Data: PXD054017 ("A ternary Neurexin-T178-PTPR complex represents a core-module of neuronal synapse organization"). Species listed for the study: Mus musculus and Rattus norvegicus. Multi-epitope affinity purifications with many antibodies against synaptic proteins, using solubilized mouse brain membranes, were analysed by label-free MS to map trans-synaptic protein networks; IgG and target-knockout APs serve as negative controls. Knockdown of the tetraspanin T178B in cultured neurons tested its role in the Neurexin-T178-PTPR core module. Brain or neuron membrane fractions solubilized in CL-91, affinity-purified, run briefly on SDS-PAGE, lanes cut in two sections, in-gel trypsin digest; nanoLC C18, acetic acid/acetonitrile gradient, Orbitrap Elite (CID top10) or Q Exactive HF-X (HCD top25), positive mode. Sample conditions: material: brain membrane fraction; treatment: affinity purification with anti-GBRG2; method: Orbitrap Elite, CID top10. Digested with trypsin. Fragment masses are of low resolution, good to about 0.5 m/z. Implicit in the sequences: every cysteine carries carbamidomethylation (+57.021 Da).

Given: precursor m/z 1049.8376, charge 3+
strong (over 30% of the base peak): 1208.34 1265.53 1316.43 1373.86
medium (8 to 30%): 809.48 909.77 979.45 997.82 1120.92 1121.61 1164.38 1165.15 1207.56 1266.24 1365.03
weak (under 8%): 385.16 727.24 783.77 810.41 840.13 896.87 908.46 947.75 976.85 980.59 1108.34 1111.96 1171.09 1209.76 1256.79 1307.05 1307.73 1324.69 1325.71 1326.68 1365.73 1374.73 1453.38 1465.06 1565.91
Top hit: SDSLDTDSSMDTTLILKDTEAVMAFLEAK [99%]
Modified residues: none
Chemical formula: C133H219N31O52S2
Monoisotopic mass: 3146.4887 Da
Mass error: +0.7 ppm
Matched intensity: 36%
Measured neutral mass: 3146.491 Da
Order not shown by the fragments: S1-T6, S9-D11, L16-K17, T19-E20, A21-V22, M23-K29
Peak annotations: {"385.16": "b4-H2O", "783.77": "y14 2+", "809.48": "y7", "810.41": "y7 13C", "896.87": "y16 2+", "979.45": "y9", "980.59": "y9 13C", "997.82": "y18 2+", "1120.92": "y20 2+ or b21 2+", "1164.38": "y21 2+", "1207.56": "y22 2+", "1209.76": "y11", "1265.53": "y23 2+", "1307.73": "y12-NH3", "1324.69": "y12", "1365.03": "y25-NH3 2+", "1565.91": "y14"}